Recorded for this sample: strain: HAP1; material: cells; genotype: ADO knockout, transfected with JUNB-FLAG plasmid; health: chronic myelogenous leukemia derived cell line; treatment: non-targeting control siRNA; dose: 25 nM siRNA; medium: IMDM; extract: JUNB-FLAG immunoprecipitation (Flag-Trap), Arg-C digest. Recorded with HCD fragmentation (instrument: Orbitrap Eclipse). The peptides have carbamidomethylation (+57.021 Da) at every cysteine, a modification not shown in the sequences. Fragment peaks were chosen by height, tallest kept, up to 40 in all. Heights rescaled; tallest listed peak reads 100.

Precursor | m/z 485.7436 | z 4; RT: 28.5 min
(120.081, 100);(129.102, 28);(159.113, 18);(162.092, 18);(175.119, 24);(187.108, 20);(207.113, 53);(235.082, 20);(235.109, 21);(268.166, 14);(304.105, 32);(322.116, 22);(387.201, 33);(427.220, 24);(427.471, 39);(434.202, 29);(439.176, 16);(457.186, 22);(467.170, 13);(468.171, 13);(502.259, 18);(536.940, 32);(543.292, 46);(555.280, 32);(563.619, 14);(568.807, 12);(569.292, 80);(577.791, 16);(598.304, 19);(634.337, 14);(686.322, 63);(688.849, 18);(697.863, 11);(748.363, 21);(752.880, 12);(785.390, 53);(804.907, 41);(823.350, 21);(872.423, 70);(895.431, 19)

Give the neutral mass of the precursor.
Evaluating 4 × (m/z − 1.00728) gives 1938.945 Da.

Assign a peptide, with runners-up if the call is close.
FSPSQQEKLFGEKGSDR
Chance of being right: 99%

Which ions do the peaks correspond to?
Imm-F	120.08
y1	175.12
a2	207.11
b2	235.11
y15(4+)	427.22
y15(4+)+i	427.47
y4	434.20
y14(3+)	536.94
y10(2+)	568.81
y15(3+)	569.29
y16(3+)	598.30
y12-17(2+)	688.85
y7	748.36
y13-17(2+)	752.88
y14(2+)	804.91
y8	895.43